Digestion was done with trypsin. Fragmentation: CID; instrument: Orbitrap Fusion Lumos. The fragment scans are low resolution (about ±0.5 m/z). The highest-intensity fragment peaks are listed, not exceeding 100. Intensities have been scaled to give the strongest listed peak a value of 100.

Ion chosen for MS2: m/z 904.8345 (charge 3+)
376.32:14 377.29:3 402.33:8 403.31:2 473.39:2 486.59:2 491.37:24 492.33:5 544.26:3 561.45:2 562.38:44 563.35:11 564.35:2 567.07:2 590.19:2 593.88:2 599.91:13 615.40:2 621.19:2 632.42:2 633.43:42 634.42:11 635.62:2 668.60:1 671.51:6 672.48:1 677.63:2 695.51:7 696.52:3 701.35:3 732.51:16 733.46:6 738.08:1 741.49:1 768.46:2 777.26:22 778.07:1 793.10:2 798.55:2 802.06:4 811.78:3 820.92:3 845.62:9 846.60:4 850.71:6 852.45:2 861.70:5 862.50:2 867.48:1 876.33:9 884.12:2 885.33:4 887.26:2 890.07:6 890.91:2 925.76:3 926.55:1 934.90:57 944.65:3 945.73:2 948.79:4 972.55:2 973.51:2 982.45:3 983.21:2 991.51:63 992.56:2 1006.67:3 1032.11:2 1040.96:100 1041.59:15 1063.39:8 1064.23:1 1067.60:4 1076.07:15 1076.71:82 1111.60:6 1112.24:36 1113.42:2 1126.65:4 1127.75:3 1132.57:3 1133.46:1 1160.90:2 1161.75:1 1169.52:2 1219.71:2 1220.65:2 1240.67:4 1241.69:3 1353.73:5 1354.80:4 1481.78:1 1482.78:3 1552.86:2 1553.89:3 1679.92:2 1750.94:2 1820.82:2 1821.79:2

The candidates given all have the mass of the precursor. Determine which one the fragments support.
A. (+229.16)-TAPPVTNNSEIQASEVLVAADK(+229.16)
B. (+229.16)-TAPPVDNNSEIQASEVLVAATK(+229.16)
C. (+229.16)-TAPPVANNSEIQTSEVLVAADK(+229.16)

A: (+229.16)-TAPPVTNNSEIQASEVLVAADK(+229.16).

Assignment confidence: confident
Peak assignments: 376.32 y1 | 377.29 y1 isotope | 402.33 b2 | 403.31 b2 isotope | 491.37 y2 | 492.33 y2 isotope | 562.38 y3 | 563.35 y3 isotope | 633.43 y4 | 634.42 y4 isotope | 671.51 y11-18^2 | 695.51 b5 | 696.52 b5 isotope | 732.51 y5 | 733.46 y5 isotope | 777.26 b13^2 | 845.62 y6 | 846.60 y6 isotope | 876.33 b15-18^2 | 934.90 b16^2 | 944.65 y7 | 945.73 y7 isotope | 991.51 b17^2 | 1006.67 b8-18 | 1040.96 b18^2 | 1076.07 b19^2 | 1111.60 b9 | 1240.67 b10 | 1241.69 b10 isotope | 1353.73 b11 | 1354.80 b11 isotope | 1552.86 b13 | 1553.89 b13 isotope